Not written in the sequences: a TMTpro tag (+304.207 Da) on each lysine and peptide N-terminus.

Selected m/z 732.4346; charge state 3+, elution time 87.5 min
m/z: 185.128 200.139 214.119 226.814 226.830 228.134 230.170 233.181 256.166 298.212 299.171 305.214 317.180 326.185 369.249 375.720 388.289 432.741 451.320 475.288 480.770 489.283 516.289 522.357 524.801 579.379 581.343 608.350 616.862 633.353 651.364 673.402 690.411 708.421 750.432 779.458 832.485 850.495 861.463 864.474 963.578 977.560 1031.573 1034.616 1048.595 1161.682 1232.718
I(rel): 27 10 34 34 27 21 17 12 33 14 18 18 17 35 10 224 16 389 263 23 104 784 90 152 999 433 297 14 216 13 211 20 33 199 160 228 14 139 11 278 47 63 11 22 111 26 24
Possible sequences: {"SSTAVNLALALAAEGAK": "firm"}
Explained intensity: 44%
Backbone bonds with an ion: 13 of 16
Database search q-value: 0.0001
Precursor neutral mass: 2194.282 Da
Peak assignments: int LA 185.128 | int NL-CO 200.139 | int VN 214.119 | int NL 228.134 | int ALA 256.166 | int LAL 298.212 | int NLA 299.171 | tag ion 305.214 | int LALA 369.249 | y1 451.320 | y2 522.357 | y3 579.379 | b4-H2O 633.353 | b4 651.364 | y4-H2O 690.411 | y4 708.421 | b5 750.432 | y5 779.458 | y6-H2O 832.485 | y6 850.495 | b6 864.474 | y7 963.578 | b7 977.560 | b8-NH3 1031.573 | y8 1034.616 | b8 1048.595 | b9 1161.682 | b10 1232.718

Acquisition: For digestion, trypsin was used. Instrument = Orbitrap Fusion Lumos.